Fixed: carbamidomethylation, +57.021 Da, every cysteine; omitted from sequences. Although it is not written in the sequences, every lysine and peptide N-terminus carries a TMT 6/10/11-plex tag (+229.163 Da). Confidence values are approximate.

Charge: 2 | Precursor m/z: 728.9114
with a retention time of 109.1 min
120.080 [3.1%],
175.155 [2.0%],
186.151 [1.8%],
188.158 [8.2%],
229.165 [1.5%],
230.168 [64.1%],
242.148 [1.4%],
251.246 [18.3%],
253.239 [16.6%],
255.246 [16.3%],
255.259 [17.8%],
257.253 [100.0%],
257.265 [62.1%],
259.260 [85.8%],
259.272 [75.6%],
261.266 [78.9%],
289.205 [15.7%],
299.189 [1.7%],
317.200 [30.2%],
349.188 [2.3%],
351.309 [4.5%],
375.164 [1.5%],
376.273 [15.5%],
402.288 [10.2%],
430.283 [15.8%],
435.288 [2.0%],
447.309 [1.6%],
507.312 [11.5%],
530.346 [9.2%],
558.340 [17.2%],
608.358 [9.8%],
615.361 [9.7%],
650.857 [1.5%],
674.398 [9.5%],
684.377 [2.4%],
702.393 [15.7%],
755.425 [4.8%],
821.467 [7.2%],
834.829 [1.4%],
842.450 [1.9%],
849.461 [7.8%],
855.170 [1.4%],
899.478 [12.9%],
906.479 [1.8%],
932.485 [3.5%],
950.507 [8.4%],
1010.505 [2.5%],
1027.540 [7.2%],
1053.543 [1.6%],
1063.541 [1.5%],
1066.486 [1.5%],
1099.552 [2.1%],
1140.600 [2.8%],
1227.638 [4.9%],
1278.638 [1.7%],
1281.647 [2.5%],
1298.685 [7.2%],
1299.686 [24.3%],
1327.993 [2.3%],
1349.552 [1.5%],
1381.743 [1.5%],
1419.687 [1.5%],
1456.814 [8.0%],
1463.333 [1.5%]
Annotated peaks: 376.273 (y1+ +K) | 507.312 (y2+ +M) | 608.358 (y3+ +T) | 755.425 (y4+ +F) | 842.450 (y5+ +S) | 899.478 (y6+ +G) | 1027.540 (y7+ +Q) | 317.200 (b1+ +S) | 430.283 (b2+ +L) | 558.340 (b3+ +Q) | 615.361 (b4+ +G) | 702.393 (b5+ +S) | 849.461 (b6+ +F) | 950.507 (b7+ +T) | 1010.505 (y7-NH3+) | 684.377 (b5-H2O+) | 1063.541 (b8-H2O+) | 289.205 (a1+) | 402.288 (a2+) | 530.346 (a3+) | 674.398 (a5+) | 821.467 (a6+) | 1456.814 (parent+) | 120.080 (F immonium) | 230.168 (whole tag)
Peptide matches:
- SLQGSFTMK	0.99
Monoisotopic mass: 1455.8161 Da; Matched intensity: 35%; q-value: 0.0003; Measured neutral mass: 1455.808 Da

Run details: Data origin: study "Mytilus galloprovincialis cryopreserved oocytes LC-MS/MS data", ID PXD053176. Sample organism: Mytilus galloprovincialis. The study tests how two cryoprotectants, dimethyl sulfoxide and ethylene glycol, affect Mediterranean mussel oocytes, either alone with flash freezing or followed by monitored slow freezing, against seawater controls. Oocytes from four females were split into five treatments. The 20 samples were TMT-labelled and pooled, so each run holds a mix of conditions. Protein extraction, acetone precipitation, TCEP reduction, iodoacetamide alkylation, trypsin digestion, TMT10plex labelling, multiplexing and pre-fractionation into 8 fractions; LC-ESI-MS/MS on an LTQ Orbitrap Elite. The sample: material: oocytes; multiplexed conditions: seawater control, DMSO 1.5 M, ethylene glycol 1.5 M, each cryoprotectant with flash freezing or monitored slow freezing; fraction: 7. Proteins were proteolysed with trypsin. Acquisition instrument: LTQ Orbitrap Elite.